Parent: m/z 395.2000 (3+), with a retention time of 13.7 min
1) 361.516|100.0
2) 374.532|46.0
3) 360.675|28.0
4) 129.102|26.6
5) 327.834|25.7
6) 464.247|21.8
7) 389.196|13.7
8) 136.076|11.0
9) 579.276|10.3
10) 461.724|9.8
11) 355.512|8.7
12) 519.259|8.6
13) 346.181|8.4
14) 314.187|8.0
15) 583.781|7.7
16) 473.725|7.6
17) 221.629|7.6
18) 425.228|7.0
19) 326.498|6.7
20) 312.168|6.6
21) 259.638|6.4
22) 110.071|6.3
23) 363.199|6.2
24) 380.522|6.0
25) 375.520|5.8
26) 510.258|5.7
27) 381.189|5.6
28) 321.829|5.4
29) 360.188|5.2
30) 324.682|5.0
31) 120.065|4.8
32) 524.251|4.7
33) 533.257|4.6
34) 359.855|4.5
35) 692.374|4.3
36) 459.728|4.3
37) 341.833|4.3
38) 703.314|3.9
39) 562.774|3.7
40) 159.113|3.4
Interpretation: [Acetyl]-SRRYDSRTT
Confidence: 99%
Other contenders: none found
Calculated mass: 1182.5741 Da
Mass error: +3.4 ppm
Intensity explained: 29%
Cleavages seen: 4 of 8
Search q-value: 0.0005
Protein's organism: Homo sapiens
Order not fixed by the main ion series: S1-R3, S6-T8
Marked peaks: 120.065 = y1 | 136.076 = Imm-Y | 221.629 = b3 2+ | 360.188 = y3-NH3 | 360.675 = b5 2+ | 389.196 = parent-H2O 3+ | 425.228 = b3-NH3 | 464.247 = y4 | 473.725 = b7-NH3 2+ | 519.259 = y8-NH3 2+ | 524.251 = b8-NH3 2+ | 579.276 = y5 | 703.314 = b5-NH3

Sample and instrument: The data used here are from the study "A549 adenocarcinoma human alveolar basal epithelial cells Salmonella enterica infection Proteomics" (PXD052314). Species listed for the study: Escherichia coli and Homo sapiens. The sample: strain: A549; material: cells. Take into account that no protease digestion was applied to these peptides. The measurements used Orbitrap Exploris 480 as the mass spectrometer and HCD for fragmentation.